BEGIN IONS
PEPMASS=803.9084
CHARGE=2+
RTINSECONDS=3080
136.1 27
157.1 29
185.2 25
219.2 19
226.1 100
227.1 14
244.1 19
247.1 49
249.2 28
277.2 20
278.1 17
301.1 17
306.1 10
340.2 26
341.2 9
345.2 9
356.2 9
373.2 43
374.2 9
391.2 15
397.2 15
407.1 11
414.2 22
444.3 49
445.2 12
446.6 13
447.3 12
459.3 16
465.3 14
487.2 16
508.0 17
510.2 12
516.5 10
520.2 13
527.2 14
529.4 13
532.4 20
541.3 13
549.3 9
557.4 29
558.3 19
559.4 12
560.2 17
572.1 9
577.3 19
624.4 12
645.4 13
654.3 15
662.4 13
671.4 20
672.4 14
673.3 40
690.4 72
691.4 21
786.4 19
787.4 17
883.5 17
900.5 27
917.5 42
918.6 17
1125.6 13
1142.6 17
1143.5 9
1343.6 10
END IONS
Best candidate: LYNEGILNPQFALD, 0.99
Mods: none | Elemental formula: C74H111N17O23 | Calculated monoisotopic mass: 1605.8039 Da | Precursor mass error: -1.0 ppm | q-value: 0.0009 | Protein: Extracellular solute-binding protein family 1 (Ccel_0145, B8I4H9) | Position in protein: 272-285 | Order taken from the database: L1-Y2, L7-Q10, F11-A12, L13-D14
Ions assigned: {"imm. Y": 136.1, "y2": 247.1, "a2": 249.2, "b2": 277.2, "b3-H2O": 373.2, "b3": 391.2, "y4-H2O": 447.3, "y4": 465.3, "b4": 520.2, "a5": 549.3, "b5-NH3": 560.2, "b5": 577.3, "a6": 662.4, "b6-NH3": 673.3, "y6 or b6": 690.4, "b7-NH3 or y7-H2O": 786.4, "b8-NH3 or y8-NH3": 900.5, "y8": 917.5, "y8 M+1": 918.6, "b10-NH3": 1125.6, "b10": 1142.6, "b10 M+1": 1143.5, "b12-NH3": 1343.6}

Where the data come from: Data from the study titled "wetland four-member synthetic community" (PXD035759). Conditions of this sample: organism: Ruminiclostridium cellulolyticum + Desulfovibrio vulgaris + Methanospirillum hungatei + Methanosaeta concilii; strain: H10 + Hildenborough + JF-1 + GP6; material: cells (quad-culture cell pellet); medium: modified VM medium with 10 g/L cellulose. Proteolytic enzyme: trypsin. Mass spectrometer LTQ Orbitrap Elite, fragmentation HCD. Expect fragment mass errors of up to 0.5 m/z.